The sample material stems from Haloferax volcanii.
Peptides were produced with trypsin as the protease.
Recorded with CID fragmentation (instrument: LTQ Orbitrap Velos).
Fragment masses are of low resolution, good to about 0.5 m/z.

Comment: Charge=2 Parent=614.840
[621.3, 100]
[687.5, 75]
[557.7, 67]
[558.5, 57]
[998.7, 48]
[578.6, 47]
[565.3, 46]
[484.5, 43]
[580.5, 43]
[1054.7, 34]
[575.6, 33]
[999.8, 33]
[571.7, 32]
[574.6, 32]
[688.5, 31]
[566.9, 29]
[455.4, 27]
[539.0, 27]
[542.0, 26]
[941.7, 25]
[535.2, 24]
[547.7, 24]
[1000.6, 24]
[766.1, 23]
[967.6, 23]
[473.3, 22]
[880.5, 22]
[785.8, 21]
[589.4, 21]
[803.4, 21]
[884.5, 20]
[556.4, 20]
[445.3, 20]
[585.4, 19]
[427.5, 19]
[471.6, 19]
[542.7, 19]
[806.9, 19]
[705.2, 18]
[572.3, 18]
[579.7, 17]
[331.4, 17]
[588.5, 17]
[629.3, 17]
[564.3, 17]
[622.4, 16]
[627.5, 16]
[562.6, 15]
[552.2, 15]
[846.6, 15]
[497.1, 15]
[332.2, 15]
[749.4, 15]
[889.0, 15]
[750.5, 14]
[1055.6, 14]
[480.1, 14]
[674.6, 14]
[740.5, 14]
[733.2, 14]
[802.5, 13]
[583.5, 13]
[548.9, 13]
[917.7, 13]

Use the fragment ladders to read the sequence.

Precursor (2+) at m/z 614.840: neutral mass 1227.665 Da.

y series, read from the C-terminus, starting from water plus a proton (19.018):
y ion 473.3: +454.3 = a gap, left open
y ion 574.6: +101.3 = T
y ion 687.5: +112.9 = L/I
y ion 802.5: +115.0 = D
Delta (MH+ - last y): 426.2 = a gap, left open

b ions in order from the N-terminus, measured from a proton (1.007):
b ion 427.5: +426.5 = a gap, left open
b ion 884.5: +457.0 = a gap, left open
b ion 941.7: +57.2 = G
b ion 1054.7: +113.0 = L/I
Gap between the last b ion and the whole peptide (MH+, less water): 156.0 = R

Joining the ladders at b 884.5 and y 473.3: 128.1 = K/Q

What the steps support is [426.5 Da]DLT(K/Q)GLR; they leave the rest open. L is written for L/I.

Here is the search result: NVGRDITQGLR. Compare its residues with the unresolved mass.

- NVGR: calculated 426.234, observed 426.5
The whole peptide comes to 1227.668 Da, against 1227.665 measured.

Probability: 0.99
Peak annotations:
427.5: b4
455.4: y4-H2O
473.3: y4
480.1: y8^2+
574.6: y5
687.5: y6
688.5: y6 iso1
802.5: y7
884.5: b8
941.7: b9
1054.7: b10
1055.6: b10 iso1